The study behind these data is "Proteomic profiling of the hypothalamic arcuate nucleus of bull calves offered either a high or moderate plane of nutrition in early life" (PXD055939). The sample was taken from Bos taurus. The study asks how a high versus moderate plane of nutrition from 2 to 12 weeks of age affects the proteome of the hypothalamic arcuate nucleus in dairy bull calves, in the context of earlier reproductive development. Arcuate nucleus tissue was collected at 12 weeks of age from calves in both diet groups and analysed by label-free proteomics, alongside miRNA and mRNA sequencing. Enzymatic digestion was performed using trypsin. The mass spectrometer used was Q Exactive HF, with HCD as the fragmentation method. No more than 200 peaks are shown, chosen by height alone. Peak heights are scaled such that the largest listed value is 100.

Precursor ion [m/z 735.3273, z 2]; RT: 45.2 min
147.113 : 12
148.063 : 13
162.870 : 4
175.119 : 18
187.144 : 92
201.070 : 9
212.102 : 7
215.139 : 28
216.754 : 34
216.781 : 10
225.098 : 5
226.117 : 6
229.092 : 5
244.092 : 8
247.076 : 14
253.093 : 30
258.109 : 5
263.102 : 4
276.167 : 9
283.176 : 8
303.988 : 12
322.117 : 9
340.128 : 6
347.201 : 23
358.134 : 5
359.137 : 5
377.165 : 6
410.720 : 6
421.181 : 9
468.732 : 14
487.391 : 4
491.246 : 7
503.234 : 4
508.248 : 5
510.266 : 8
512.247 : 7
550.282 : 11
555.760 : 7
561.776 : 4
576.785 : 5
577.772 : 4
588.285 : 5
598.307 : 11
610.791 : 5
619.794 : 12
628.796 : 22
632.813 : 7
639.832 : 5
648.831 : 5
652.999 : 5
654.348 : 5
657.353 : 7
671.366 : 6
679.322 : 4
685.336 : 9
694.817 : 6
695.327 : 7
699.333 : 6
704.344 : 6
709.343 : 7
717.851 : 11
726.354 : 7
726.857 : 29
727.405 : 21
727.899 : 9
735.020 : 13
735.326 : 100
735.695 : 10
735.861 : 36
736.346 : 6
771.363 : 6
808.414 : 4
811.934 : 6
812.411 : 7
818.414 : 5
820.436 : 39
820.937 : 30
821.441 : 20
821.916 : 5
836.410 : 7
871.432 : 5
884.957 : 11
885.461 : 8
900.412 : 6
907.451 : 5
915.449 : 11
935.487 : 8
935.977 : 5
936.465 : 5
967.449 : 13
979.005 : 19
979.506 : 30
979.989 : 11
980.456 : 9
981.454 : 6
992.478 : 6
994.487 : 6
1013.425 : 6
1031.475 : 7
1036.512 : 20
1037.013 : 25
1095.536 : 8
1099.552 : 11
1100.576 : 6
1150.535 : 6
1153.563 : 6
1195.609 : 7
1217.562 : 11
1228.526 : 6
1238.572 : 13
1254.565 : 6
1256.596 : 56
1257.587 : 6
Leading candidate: DHSVMESLNYM[Oxidation]K
Confidence: 90%
PTMs: oxidation on M11; Molecular formula: C61H96N16O22S2; Precursor mass error: +5.0 ppm; Explained intensity: 17%; Bond coverage: 6 of 11; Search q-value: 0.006; Observed mass: 1468.640 Da
Peak annotations: precursor^2 (735.326), b2 (253.093), y8-64 (967.449), y1 (147.113), y10 (1217.562), b3-18 (322.117), b4-18 (421.181), y7-64 (836.410), y10-64 (1153.563), y6 (771.363), y7 (900.412), b9 (1013.425), b3 (340.128), a2 (225.098)